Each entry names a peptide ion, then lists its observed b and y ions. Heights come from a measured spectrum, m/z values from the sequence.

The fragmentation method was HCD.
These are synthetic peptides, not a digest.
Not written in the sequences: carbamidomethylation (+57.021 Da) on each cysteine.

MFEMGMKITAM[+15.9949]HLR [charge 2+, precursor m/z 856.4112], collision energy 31
175.119 / 47 [y1]
279.116 / 76 [b2]
288.203 / 20 [y2]
408.159 / 100 [b3]
425.262 / 23 [y3]
493.284 / 7 [y8 2+]
587.315 / 22 [y10 2+]
596.221 / 28 [b5]
643.334 / 11 [y5]
652.835 / 81 [y11 2+]
717.357 / 40 [y12 2+]
727.261 / 20 [b6]
744.382 / 61 [y6]
790.891 / 37 [y13 2+]
855.356 / 10 [b7]
857.466 / 57 [y7]
968.440 / 26 [b8]
985.561 / 42 [y8]
1069.488 / 10 [b9]
1116.602 / 17 [y9]
1140.525 / 11 [b10]
1173.623 / 44 [y10]
1304.664 / 18 [y11]
1433.706 / 19 [y12]

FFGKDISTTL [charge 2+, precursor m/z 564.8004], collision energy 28
132.102 / 44 [y1]
233.150 / 92 [y2]
295.144 / 38 [b2]
298.147 / 1 [b5 2+]
334.197 / 6 [y3]
352.166 / 3 [b3]
354.689 / 1 [b6 2+]
398.205 / 2 [b7 2+]
421.229 / 3 [y4]
448.729 / 3 [b8 2+]
480.261 / 4 [b4]
491.266 / 1 [y9 2+]
499.253 / 2 [b9 2+]
595.287 / 12 [b5]
649.340 / 3 [y6]
708.372 / 31 [b6]
795.404 / 22 [b7]
834.457 / 100 [y8]
896.451 / 37 [b8]
981.525 / 24 [y9]
997.499 / 21 [b9]

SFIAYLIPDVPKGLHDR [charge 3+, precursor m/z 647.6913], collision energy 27
175.119 / 5 [y1]
235.108 / 58 [b2]
290.146 / 1 [y2]
348.192 / 58 [b3]
363.206 / 1 [y6 2+]
411.733 / 4 [y7 2+]
419.229 / 16 [b4]
427.205 / 1 [y3]
461.267 / 15 [y8 2+]
518.780 / 1 [y9 2+]
567.307 / 100 [y10 2+]
582.292 / 6 [b5]
597.310 / 2 [y5]
623.849 / 51 [y11 2+]
680.391 / 38 [y12 2+]
695.376 / 2 [b6]
761.922 / 65 [y13 2+]
797.441 / 74 [y14 2+]
808.460 / 1 [b7]
822.458 / 16 [y7]
853.983 / 27 [y15 2+]
921.526 / 6 [y8]
1036.553 / 2 [y9]
1133.606 / 46 [y10]
1246.690 / 2 [y11]

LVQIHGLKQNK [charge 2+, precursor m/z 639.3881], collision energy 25
147.113 / 29 [y1]
213.160 / 16 [b2]
261.156 / 22 [y2]
341.218 / 71 [b3]
389.214 / 10 [y3]
412.741 / 8 [y7 2+]
454.302 / 15 [b4]
469.283 / 13 [y8 2+]
517.309 / 15 [y4]
533.312 / 73 [y9 2+]
566.335 / 11 [b10 2+]
582.846 / 20 [y10 2+]
591.361 / 44 [b5]
630.393 / 100 [y5]
648.383 / 9 [b6]
687.415 / 62 [y6]
761.467 / 14 [b7]
824.474 / 62 [y7]
889.562 / 8 [b8]
937.558 / 36 [y8]
1017.620 / 11 [b9]
1065.616 / 17 [y9]
1131.663 / 9 [b10]

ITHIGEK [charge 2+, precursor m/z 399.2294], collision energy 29
147.113 / 90 [y1]
215.139 / 32 [b2]
292.164 / 87 [y5 2+]
333.177 / 68 [y3]
342.687 / 69 [y6 2+]
352.198 / 62 [b3]
446.261 / 85 [y4]
583.320 / 90 [y5]
684.367 / 100 [y6]

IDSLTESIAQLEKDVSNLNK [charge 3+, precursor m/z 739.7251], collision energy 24
147.113 / 3 [y1]
229.118 / 39 [b2]
261.156 / 5 [y2]
316.150 / 21 [b3]
429.234 / 5 [b4]
530.282 / 5 [b5]
575.315 / 5 [y5]
580.320 / 3 [y10 2+]
644.349 / 3 [y11 2+]
659.325 / 3 [b6]
679.867 / 10 [y12 2+]
736.409 / 8 [y13 2+]
779.925 / 24 [y14 2+]
844.447 / 43 [y15 2+]
894.971 / 100 [y16 2+]
951.513 / 21 [y17 2+]
995.029 / 92 [y18 2+]
1052.542 / 52 [y19 2+]

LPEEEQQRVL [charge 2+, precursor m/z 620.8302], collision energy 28
132.102 / 1 [y1]
211.144 / 6 [b2]
231.170 / 1 [y2]
340.187 / 4 [b3]
386.719 / 1 [y6 2+]
387.271 / 4 [y3]
469.229 / 2 [b4]
505.749 / 7 [b8 2+]
515.330 / 6 [y4]
515.762 / 1 [y8 2+]
555.283 / 16 [b9 2+]
564.288 / 100 [y9 2+]
598.272 / 1 [b5]
643.389 / 7 [y5]
726.330 / 1 [b6]
772.431 / 9 [y6]
854.389 / 1 [b7]
901.474 / 14 [y7]
1010.490 / 1 [b8]
1030.516 / 18 [y8]
1109.559 / 1 [b9]
1127.569 / 8 [y9]

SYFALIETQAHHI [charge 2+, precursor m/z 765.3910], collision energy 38
132.102 / 6 [y1]
251.103 / 100 [b2]
269.161 / 57 [y2]
398.171 / 91 [b3]
406.220 / 43 [y3]
418.206 / 4 [y7 2+]
469.208 / 33 [b4]
477.257 / 12 [y4]
582.292 / 6 [b5]
605.315 / 5 [y5]
706.363 / 23 [y6]
835.406 / 33 [y7]
948.490 / 32 [y8]
1061.574 / 18 [y9]
1132.611 / 8 [y10]

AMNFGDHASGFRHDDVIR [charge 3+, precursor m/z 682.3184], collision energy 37
175.119 / 60 [y1]
203.085 / 23 [b2]
288.203 / 8 [y2]
317.128 / 15 [b3]
387.271 / 53 [y3]
502.298 / 31 [y4]
557.791 / 6 [y9 2+]
601.307 / 25 [y10 2+]
617.325 / 10 [y5]
636.826 / 43 [y11 2+]
705.355 / 100 [y12 2+]
754.384 / 22 [y6]
762.869 / 6 [y13 2+]
791.379 / 52 [y14 2+]
864.914 / 25 [y15 2+]
921.935 / 31 [y16 2+]

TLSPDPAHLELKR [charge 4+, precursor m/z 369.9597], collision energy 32
175.119 / 32 [y1]
208.653 / 7 [y3 2+]
215.139 / 18 [b2]
302.171 / 6 [b3]
303.214 / 5 [y2]
321.863 / 11 [y8 3+]
329.716 / 5 [y5 2+]
392.556 / 39 [y10 3+]
398.245 / 59 [y6 2+]
416.298 / 13 [y3]
433.764 / 23 [y7 2+]
482.290 / 100 [y8 2+]
539.804 / 36 [y9 2+]
545.341 / 30 [y4]
588.330 / 9 [y10 2+]
631.846 / 3 [y11 2+]
658.425 / 36 [y5]
795.484 / 13 [y6]
866.521 / 8 [y7]
963.573 / 4 [y8]